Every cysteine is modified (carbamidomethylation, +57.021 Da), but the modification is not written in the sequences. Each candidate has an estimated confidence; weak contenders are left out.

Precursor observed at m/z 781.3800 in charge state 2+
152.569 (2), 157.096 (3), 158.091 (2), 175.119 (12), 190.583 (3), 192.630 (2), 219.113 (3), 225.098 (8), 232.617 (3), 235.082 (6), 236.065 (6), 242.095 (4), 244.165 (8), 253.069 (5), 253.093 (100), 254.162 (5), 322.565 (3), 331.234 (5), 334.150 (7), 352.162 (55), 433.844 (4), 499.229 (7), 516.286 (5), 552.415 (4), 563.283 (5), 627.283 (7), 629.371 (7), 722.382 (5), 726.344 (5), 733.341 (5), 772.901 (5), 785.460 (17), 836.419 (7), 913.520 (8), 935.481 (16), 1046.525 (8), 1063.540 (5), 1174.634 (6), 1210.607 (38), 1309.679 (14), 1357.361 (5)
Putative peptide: DHVFQVNN[Deamidated]FEALK
ID confidence: 0.70
Next best: DHVFQVN[Deamidated]NFEALK 0.15
Positional isomers that this scan does not fully resolve.
Observed mass: 1560.745 Da
Fragment annotation, assuming the first: a2 at 225.098; b2-H2O at 235.082; b2 at 253.093; y3 at 331.234; b3-H2O at 334.150; b3 at 352.162; b4 at 499.229; b5 at 627.283; y6 at 722.382; y7 at 836.419; y8 at 935.481; y9-NH3 at 1046.525; y9 at 1063.540; y10 at 1210.607; y11 at 1309.679

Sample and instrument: The analysed material came from Homo sapiens. Protease: trypsin. Ions fragmented via HCD.